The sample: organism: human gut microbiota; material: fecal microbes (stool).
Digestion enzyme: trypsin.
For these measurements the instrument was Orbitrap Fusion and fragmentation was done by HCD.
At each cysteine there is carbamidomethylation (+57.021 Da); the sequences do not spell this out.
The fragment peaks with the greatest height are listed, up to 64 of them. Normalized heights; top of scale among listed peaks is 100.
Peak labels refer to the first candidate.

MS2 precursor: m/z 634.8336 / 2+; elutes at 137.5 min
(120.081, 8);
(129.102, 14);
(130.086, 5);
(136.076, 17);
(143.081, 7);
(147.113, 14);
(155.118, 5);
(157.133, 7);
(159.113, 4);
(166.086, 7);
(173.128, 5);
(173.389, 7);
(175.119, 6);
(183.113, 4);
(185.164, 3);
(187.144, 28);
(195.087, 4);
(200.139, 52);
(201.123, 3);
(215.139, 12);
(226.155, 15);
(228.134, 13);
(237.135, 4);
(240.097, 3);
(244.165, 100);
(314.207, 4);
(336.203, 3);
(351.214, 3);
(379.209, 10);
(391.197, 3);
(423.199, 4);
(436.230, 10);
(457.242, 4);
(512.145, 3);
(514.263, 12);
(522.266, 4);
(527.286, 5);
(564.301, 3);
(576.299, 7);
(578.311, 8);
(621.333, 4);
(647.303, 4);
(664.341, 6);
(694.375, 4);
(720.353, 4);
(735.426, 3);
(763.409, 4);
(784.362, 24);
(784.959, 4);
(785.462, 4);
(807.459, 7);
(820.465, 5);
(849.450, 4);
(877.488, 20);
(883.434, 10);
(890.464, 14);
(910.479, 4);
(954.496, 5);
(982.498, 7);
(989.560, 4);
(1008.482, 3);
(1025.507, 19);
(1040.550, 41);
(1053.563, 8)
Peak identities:
- y1, 147.113
- y2, 244.165
- y6, 720.353
- y8, 890.464
- y9^2+, 514.263
- b1, 143.081
- b3, 379.209
- b4, 436.230
- b6, 664.341
- b7, 763.409
- b8, 910.479
- b9, 1025.507
- y1-H2O, 129.102
- y1-NH3, 130.086
- y2-H2O, 226.155
- a3, 351.214
- int HGID, 423.199
- Imm-F, 120.081
Call: [Carbamyl]-VVHGIDVFDPK, 0.80 / something unlisted, 0.20
Neutral mass: 1267.653 Da